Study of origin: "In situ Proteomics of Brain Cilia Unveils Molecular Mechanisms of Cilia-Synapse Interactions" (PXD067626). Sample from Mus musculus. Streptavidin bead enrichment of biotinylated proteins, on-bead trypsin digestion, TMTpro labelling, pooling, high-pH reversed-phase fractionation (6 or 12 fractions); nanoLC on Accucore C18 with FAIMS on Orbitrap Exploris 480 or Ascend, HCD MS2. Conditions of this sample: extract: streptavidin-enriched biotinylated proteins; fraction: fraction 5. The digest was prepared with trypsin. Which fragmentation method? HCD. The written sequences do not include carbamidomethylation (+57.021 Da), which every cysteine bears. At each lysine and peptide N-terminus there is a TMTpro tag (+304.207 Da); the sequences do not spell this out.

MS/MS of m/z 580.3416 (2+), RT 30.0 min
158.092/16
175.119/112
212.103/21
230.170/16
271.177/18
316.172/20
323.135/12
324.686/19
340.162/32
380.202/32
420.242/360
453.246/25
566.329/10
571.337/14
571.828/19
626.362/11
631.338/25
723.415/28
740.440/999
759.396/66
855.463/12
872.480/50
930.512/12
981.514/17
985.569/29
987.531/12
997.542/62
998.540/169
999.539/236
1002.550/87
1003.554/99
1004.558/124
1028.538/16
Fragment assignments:
  175.119 y1 +R
  740.440 y6
  420.242 b1 +D
  631.338 b3 +PN
  759.396 b4 +Q
  872.480 b5 +L
  985.569 b6 +I
  158.092 y1-NH3
  271.177 y2-NH3
  626.362 y5-NH3
  723.415 y6-NH3
  571.337 p-H2O++
  571.828 p-NH3++
  212.103 internal PN
  340.162 internal PNQ
  453.246 internal PNQL
  566.329 internal PNQLI
Putative peptide: DPNQLIR
Match confidence: 99%
Mods: only the fixed ones; Precursor mass error: +0.4 ppm; Bond coverage: 5 of 6; Neutral mass: 1158.669 Da